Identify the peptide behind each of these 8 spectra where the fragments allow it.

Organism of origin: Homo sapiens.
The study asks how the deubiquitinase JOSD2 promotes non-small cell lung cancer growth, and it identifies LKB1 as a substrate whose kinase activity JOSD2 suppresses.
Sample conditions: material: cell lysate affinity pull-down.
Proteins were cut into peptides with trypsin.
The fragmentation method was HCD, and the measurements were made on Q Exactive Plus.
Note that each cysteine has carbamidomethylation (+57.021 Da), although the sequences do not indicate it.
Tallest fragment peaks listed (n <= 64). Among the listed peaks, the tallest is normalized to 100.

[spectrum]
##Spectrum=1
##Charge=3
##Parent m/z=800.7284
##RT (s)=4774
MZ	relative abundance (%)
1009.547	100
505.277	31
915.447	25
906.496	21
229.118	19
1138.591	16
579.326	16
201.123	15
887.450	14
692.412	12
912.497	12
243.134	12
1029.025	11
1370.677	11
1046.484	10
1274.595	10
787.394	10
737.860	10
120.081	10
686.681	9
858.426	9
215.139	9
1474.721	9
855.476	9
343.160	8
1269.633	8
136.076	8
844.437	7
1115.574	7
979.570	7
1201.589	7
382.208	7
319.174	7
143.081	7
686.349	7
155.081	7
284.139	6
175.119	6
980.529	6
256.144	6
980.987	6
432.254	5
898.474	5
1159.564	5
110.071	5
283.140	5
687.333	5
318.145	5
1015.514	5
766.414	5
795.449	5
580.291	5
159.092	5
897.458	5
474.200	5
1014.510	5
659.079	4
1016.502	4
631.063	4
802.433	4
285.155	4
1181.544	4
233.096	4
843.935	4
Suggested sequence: VENPWSLVTVDLMGPFHTSNR with an M+1 precursor (moderate) / VEN(+0.98)PWSLVTVDLMGPFHTSNR (very weak)
Identified fragments (top candidate):
| m/z | ion |
|---|---|
| 175.119 | y1 |
| 858.426 | y7 |
| 915.447 | y8 |
| 1046.484 | y9 |
| 1159.564 | y10 |
| 580.291 | y10(2+) |
| 1274.595 | y11 |
| 687.333 | y12(2+) |
| 1474.721 | y13 |
| 737.860 | y13(2+) |
| 787.394 | y14(2+) |
| 843.935 | y15(2+) |
| 887.450 | y16(2+) |
| 1029.025 | y18(2+) |
| 686.349 | y18(3+) |
| 229.118 | b2 |
| 343.160 | b3 |
| 201.123 | a2 |
| 110.071 | immonium H |
| 120.081 | immonium F |
| 159.092 | immonium W |
| 686.681 | y18(3+)+i |
| 844.437 | y15(2+)+i |

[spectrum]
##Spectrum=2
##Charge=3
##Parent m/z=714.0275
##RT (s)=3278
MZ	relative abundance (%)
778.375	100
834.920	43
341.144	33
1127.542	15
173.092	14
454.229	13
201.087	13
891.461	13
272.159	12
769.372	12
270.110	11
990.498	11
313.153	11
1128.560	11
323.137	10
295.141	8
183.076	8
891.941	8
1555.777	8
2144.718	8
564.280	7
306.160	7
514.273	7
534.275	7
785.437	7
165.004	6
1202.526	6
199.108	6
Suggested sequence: EASALLPTTEHDDLLVEMR (strong)
Identified fragments:
| m/z | ion |
|---|---|
| 306.160 | y2 |
| 534.275 | y4 |
| 990.498 | y8 |
| 564.280 | y9(2+) |
| 778.375 | y13(2+) |
| 834.920 | y14(2+) |
| 891.461 | y15(2+) |
| 201.087 | b2 |
| 769.372 | y13-18(2+) |
| 183.076 | b2-18 |
| 270.110 | b3-18 |
| 341.144 | b4-18 |
| 454.229 | b5-18 |
| 173.092 | a2 |
| 199.108 | PT internal |
| 272.159 | SAL internal |

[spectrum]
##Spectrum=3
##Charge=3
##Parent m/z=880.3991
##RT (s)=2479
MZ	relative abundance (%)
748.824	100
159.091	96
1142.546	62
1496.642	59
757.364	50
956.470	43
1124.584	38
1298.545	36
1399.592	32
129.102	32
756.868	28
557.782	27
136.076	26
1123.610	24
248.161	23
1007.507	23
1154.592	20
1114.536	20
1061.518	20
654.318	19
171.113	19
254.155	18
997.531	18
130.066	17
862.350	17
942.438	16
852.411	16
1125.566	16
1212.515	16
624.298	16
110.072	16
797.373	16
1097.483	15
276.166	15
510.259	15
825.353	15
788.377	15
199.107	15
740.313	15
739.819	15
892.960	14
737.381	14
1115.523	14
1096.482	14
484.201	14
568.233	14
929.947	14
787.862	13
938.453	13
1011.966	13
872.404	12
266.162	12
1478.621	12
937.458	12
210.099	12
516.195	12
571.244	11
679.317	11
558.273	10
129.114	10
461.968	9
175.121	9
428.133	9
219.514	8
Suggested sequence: LSGKPGVDDSWPTSDDEDLNFDTK with an M+1 precursor (strong)
Identified fragments:
| m/z | ion |
|---|---|
| 248.161 | y2 |
| 510.259 | y4 |
| 624.298 | y5 |
| 737.381 | y6 |
| 852.411 | y7 |
| 1096.482 | y9 |
| 1298.545 | y11 |
| 1399.592 | y12 |
| 1496.642 | y13 |
| 748.824 | y13(2+) |
| 956.470 | b10 |
| 1142.546 | b11 |
| 129.102 | y1-18 |
| 1478.621 | y13-18 |
| 739.819 | y13-18(2+) |
| 740.313 | y13-17(2+) |
| 938.453 | b10-18 |
| 171.113 | PT-28 internal |
| 199.107 | PT internal |
| 516.195 | PTSDD internal |
| 159.091 | immonium W |
| 1097.483 | y9+i |

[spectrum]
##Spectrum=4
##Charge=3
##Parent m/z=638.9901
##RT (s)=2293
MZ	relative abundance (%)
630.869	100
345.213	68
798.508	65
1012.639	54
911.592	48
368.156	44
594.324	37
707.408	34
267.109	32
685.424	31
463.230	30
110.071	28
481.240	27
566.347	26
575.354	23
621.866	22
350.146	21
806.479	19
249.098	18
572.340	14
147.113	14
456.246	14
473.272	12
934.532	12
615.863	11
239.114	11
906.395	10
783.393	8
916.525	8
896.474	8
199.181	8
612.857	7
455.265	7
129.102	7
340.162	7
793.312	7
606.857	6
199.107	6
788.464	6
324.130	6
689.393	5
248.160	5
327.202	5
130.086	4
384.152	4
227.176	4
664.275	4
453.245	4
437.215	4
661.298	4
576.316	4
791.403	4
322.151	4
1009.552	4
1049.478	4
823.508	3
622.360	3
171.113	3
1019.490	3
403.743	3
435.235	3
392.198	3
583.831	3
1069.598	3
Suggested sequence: none found

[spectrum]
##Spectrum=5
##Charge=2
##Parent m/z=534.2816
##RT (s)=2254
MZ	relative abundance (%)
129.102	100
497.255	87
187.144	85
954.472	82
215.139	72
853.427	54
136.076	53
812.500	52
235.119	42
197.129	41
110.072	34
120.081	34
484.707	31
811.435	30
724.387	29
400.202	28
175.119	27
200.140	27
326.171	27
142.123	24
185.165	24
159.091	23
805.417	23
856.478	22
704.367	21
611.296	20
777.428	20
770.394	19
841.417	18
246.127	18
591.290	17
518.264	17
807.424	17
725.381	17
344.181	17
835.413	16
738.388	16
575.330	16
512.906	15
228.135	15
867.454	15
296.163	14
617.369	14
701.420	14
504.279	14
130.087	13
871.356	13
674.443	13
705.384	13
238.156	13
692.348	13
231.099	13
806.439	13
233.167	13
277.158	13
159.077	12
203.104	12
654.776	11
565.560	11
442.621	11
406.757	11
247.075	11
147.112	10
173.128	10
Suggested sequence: ITELNPHLM (very strong)
Identified fragments:
| m/z | ion |
|---|---|
| 400.202 | y3 |
| 497.255 | y4 |
| 611.296 | y5 |
| 724.387 | y6 |
| 853.427 | y7 |
| 954.472 | y8 |
| 215.139 | b2 |
| 344.181 | b3 |
| 805.417 | b7 |
| 835.413 | y7-18 |
| 197.129 | b2-18 |
| 326.171 | b3-18 |
| 187.144 | a2 |
| 777.428 | a7 |
| 110.072 | immonium H |

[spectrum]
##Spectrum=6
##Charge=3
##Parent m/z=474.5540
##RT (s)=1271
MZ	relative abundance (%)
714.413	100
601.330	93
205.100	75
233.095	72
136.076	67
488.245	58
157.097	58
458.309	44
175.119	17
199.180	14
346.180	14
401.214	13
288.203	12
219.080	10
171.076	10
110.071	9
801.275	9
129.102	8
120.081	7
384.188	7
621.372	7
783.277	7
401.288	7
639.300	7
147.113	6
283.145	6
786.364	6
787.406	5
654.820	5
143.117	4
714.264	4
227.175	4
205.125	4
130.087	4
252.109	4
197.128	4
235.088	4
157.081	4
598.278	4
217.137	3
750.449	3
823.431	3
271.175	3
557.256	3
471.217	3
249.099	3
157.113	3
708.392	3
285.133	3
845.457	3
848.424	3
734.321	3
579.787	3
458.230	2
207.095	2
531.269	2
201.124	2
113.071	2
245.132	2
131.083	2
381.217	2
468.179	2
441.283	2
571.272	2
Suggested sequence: DMNHTN(+0.98)SYGIIR (very strong)
Identified fragments:
| m/z | ion |
|---|---|
| 175.119 | y1 |
| 288.203 | y2 |
| 401.288 | y3 |
| 458.309 | y4 |
| 621.372 | y5 |
| 823.431 | y7 |
| 531.269 | y9(2+) |
| 801.275 | b7 |
| 271.175 | y2-17 |
| 441.283 | y4-17 |
| 579.787 | y10-17(2+) |
| 783.277 | b7-18 |
| 219.080 | a2 |
| 110.071 | immonium H |
| 136.076 | immonium Y |

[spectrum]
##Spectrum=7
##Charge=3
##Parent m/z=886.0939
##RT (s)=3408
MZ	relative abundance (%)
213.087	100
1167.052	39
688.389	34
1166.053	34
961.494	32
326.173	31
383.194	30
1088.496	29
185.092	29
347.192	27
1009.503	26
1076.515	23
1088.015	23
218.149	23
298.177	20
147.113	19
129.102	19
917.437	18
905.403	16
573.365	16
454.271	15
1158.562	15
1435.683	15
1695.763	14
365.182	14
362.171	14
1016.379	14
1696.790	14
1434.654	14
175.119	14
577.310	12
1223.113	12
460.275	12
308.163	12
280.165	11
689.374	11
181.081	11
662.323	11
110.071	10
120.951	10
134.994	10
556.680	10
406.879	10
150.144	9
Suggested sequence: (+26.02)-EGLGVNEVHYVDNQDCIDLIEAK (strong)
Identified fragments:
| m/z | ion |
|---|---|
| 147.113 | y1 |
| 218.149 | y2 |
| 347.192 | y3 |
| 460.275 | y4 |
| 573.365 | y5 |
| 688.389 | y6 |
| 961.494 | y8 |
| 1076.515 | y9 |
| 1088.015 | y18(2+) |
| 1166.053 | y20(2+) |
| 213.087 | b2 |
| 326.173 | b3 |
| 383.194 | b4 |
| 1695.763 | b15 |
| 129.102 | y1-18 |
| 308.163 | b3-18 |
| 365.182 | b4-18 |
| 1434.654 | b13-18 |
| 185.092 | a2 |
| 298.177 | a3 |
| 110.071 | immonium H |

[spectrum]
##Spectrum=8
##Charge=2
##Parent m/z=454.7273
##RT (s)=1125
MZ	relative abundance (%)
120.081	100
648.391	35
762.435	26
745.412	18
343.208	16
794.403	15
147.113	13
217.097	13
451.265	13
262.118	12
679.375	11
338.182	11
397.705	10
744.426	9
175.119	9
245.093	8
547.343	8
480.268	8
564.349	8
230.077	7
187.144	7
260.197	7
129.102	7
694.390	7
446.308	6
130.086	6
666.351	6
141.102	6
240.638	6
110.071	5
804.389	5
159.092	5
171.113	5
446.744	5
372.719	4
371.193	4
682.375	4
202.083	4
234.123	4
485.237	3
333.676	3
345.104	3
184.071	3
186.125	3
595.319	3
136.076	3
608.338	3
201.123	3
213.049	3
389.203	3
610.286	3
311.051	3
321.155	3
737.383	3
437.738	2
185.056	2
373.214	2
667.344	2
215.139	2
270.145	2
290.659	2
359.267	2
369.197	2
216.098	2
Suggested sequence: NN(+0.98)DLLYR (strong)
Identified fragments:
| m/z | ion |
|---|---|
| 175.119 | y1 |
| 338.182 | y2 |
| 451.265 | y3 |
| 564.349 | y4 |
| 679.375 | y5 |
| 794.403 | y6 |
| 397.705 | y6(2+) |
| 230.077 | b2 |
| 345.104 | b3 |
| 321.155 | y2-17 |
| 213.049 | b2-17 |
| 202.083 | a2 |
| 136.076 | immonium Y |